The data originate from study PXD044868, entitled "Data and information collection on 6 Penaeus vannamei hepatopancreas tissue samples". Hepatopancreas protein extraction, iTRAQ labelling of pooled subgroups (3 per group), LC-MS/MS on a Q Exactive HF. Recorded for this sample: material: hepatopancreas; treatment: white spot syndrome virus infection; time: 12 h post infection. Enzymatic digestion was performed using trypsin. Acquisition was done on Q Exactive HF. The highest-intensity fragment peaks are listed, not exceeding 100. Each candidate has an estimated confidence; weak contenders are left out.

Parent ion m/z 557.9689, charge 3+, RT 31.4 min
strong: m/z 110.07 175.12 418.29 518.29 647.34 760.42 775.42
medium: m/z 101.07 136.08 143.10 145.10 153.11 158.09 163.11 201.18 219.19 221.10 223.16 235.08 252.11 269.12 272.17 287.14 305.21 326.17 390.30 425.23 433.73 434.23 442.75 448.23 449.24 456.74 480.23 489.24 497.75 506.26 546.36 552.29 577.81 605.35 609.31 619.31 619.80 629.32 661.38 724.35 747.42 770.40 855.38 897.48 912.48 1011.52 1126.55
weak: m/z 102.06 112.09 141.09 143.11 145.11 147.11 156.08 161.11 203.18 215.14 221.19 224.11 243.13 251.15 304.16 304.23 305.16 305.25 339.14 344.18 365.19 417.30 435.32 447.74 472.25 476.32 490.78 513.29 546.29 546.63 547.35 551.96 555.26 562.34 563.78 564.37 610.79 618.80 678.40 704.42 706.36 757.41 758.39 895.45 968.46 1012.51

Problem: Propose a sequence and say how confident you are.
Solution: {"(itraq8)-LQN(deam)NHIETLER": "99%"}

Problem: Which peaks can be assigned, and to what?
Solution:
imm(H)	110.07
y5	647.34
y6	760.42
y1	175.12
b4	775.42
b1	418.29
y4	518.29
y7^2	449.24
b5^2	456.74
b3	661.38
b2	546.36
precursor-17^3	552.29
int. NH	252.11
whole tag	305.21
b5-17^2	448.23
y5-18	629.32
int. HI-28	223.16
b5	912.48
y8^2	506.26
y9	1126.55
y7	897.48
y8	1011.52
y1-17	158.09
y8-17^2	497.75
y2-17	287.14
a4	747.42
imm(Q)	101.07
b7^2	577.81
int. IET-18	326.17
a1	390.30
b5-17	895.45
y9^2	563.78
b5-18^2	447.74
precursor-18^3	551.96
imm(R-17)	112.09
int. HI	251.15
int. IE	243.13
b4-18	757.41
b4-17	758.39
int. NHI	365.19
b6^2	513.29
imm(E)	102.06
y2	304.16
int. TL	215.14
y9-17^2	555.26
int. IET	344.18
int. NH-28	224.11
y10-18^2	618.80

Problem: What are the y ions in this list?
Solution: y1, y2, y4, y5, y6, y7, y8 and y9.